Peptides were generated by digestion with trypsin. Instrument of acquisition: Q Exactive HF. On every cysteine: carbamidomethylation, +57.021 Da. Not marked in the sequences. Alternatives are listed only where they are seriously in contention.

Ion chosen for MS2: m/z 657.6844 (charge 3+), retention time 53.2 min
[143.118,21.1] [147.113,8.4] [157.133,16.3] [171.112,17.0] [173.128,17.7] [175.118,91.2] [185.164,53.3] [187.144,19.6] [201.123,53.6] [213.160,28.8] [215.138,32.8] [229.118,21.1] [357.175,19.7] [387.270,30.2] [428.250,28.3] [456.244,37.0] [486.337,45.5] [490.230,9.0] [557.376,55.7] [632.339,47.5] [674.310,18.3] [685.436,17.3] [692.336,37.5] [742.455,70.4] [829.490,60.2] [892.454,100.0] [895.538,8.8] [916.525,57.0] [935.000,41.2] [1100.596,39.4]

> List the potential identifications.
1. KIDFAGPYYSSGQAVLVR, 0.99

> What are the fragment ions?
892.454 (b8); 175.118 (y1); 742.455 (y7); 829.490 (y8); 916.525 (y9); 557.376 (y5); 201.123 (int ID-CO); 185.164 (int VL-CO); 632.339 (b6); 486.337 (y4); 387.270 (y3); 213.160 (int VL); 143.118 (int AV-CO); 229.118 (int ID); 685.436 (y6); 171.112 (int AV)